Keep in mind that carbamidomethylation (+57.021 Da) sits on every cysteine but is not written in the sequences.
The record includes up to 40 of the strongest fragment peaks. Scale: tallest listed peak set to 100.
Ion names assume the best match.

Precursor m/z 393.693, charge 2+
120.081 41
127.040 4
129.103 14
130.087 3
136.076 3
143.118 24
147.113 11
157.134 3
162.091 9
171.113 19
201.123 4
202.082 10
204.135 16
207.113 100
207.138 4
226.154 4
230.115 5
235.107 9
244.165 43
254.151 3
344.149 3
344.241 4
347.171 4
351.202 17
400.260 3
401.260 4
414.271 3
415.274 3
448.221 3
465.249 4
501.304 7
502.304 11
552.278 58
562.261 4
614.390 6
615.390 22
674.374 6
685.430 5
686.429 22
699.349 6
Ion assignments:
* 120.08 = imm(F)
* 129.10 = y1-H2O
* 130.09 = y1-NH3
* 147.11 = y1
* 202.08 = int SN
* 204.14 = y2
* 207.11 = a2
* 235.11 = b2
* 351.20 = y3
* 448.22 = y4-NH3
* 465.25 = y4
* 552.28 = y5
* 699.35 = y6
Call: SFSNFGK 0.99
Modified residues: none; Explained intensity: 56%; Backbone bonds with an ion: 6 of 6; Source protein: Alkaline protease 1 (alp1, P12547); Protein positions: 314-320; Organism: Aspergillus oryzae; Observed mass: 785.371 Da

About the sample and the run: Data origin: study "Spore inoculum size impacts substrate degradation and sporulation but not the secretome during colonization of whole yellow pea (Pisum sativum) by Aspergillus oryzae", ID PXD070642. The study covers Lathyrus oleraceus and Aspergillus oryzae RIB40. Recorded for this sample: material: aqueous extract of colonized pea; time: 7 days; medium: whole yellow pea (solid-state fermentation). Protease for the digest: trypsin. Instrument of acquisition: Orbitrap Exploris 480.